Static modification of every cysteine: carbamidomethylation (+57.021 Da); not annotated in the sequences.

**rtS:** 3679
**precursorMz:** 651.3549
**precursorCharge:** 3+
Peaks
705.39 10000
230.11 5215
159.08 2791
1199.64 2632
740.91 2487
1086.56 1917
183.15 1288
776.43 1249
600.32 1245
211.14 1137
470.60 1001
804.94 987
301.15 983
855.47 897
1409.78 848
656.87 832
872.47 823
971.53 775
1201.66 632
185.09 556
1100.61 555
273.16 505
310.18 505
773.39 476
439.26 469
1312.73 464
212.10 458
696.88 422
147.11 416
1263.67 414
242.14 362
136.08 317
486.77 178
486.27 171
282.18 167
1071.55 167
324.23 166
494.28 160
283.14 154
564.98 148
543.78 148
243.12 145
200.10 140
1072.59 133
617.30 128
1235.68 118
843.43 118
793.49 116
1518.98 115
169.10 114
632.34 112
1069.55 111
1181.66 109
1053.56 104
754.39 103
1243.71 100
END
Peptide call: NKTGAAPIIDVVRSGYYK [very likely]
Molecular formula: C88H142N24O26; Error: -5.0 ppm; Source protein: Large ribosomal subunit protein uL15 (RPL27A, P46776); Species: Homo sapiens
Fragment ions: imm(Y) = 136.08; y1 = 147.11; internal TG = 159.08; internal AP = 169.10; internal PI-CO = 183.15; internal GAA = 200.10; internal PI = 211.14; internal TGA-H2O = 212.10; internal TGA = 230.11; internal API = 282.18; internal TGAA = 301.15; y2 = 310.18; internal PII = 324.23; internal PIID = 439.26; y8++ = 486.27; y8++ M+1 = 486.77; y9++ = 543.78; y10++ = 600.32; y5 = 617.30; y11++ = 656.87; y12-NH3++ = 696.88; y12++ = 705.39; y13++ = 740.91; y6 = 773.39; y14++ = 776.43; y15++ = 804.94; y16++ = 855.47; y7 = 872.47; y8 = 971.53; y9-NH3 = 1069.55; y9 = 1086.56; y10 = 1199.64; y11 = 1312.73; y12 = 1409.78

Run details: The sample derives from Homo sapiens. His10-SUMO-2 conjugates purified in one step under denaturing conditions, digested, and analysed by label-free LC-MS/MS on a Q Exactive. Experimental condition: strain: U2OS; extract: His10-SUMO-2 conjugate purification (denaturing). Proteolysis was carried out with trypsin. Which fragmentation method? HCD.